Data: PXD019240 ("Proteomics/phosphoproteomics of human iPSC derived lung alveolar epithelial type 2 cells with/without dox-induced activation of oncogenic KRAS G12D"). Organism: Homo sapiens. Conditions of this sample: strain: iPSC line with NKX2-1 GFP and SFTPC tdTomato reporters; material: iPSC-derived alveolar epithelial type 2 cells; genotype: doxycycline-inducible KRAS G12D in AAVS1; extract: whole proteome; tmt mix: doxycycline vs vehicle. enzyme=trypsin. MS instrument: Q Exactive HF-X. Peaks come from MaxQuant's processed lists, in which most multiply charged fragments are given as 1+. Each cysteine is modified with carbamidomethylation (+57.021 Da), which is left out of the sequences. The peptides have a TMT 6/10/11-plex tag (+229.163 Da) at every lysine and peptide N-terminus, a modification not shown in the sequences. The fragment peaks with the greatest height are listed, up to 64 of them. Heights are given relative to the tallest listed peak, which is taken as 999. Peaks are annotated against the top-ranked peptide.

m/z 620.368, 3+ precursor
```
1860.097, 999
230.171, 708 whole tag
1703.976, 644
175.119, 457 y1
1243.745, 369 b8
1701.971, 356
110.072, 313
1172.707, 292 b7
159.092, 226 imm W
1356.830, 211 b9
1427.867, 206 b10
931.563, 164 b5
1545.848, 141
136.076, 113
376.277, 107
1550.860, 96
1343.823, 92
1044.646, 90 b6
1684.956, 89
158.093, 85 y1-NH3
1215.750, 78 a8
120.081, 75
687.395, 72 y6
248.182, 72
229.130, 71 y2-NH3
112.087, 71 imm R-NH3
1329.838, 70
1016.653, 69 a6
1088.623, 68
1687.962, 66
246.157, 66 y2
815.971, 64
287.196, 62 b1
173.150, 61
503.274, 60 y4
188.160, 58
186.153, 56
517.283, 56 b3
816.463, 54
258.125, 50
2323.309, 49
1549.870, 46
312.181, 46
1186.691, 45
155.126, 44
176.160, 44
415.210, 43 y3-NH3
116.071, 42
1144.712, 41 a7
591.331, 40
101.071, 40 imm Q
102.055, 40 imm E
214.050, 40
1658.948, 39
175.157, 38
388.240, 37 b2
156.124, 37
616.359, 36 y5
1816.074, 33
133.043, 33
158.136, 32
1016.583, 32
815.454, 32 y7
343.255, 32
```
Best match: GTEGKIQAIAWAR [99%]
Mods: only the fixed ones
Formula: C78[13C]8H141N21[15N]2O22
Theoretical neutral mass: 1858.0831 Da
Bond coverage: 11 of 12
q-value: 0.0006
Source protein: CTP synthase 1 (CTPS1, P17812)
Protein positions: 377-389
Protein's organism: Homo sapiens
Measured neutral mass: 1858.082 Da
Order taken from the database: G4-K5